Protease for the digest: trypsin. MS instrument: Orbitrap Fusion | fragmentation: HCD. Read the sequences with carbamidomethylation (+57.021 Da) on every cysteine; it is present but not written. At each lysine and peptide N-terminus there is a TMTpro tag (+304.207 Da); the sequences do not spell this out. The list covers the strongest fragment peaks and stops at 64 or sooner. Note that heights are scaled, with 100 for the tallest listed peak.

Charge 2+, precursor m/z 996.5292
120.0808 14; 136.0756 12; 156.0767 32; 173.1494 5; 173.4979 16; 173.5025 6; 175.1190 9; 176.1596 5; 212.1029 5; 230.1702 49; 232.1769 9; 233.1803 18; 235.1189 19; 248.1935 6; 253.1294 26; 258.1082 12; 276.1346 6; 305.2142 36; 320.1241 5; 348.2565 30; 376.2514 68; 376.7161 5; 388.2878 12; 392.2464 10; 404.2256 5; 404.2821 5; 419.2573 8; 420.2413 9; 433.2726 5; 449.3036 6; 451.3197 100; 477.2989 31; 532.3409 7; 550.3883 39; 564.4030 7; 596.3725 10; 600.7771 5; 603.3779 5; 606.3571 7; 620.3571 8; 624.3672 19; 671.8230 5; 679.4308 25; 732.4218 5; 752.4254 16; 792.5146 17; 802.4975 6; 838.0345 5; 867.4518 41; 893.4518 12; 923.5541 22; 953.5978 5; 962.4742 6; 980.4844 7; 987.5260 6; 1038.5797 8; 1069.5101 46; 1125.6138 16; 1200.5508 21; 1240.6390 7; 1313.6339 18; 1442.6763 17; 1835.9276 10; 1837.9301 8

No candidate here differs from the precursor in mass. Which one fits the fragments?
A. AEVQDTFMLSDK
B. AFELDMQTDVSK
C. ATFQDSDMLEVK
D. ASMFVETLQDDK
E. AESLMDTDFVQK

Option C. Matched b and y fragment ions: 3 for A, 3 for B, 17 for C, 2 for D and 2 for E.

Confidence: 0.99
Ion assignments: 451.3197 = y1; 550.3883 = y2; 679.4308 = y3; 792.5146 = y4; 923.5541 = y5; 1038.5797 = y6; 1125.6138 = y7; 1240.6390 = y8; 376.2514 = b1; 477.2989 = b2; 624.3672 = b3; 752.4254 = b4; 867.4518 = b5; 1069.5101 = b7; 1200.5508 = b8; 1313.6339 = b9; 1442.6763 = b10; 606.3571 = b3-H2O; 348.2565 = a1; 449.3036 = a2; 596.3725 = a3; 987.5260 = parent-H2O++; 276.1346 = internal-FQ; 120.0808 = F immonium; 305.2142 = whole tag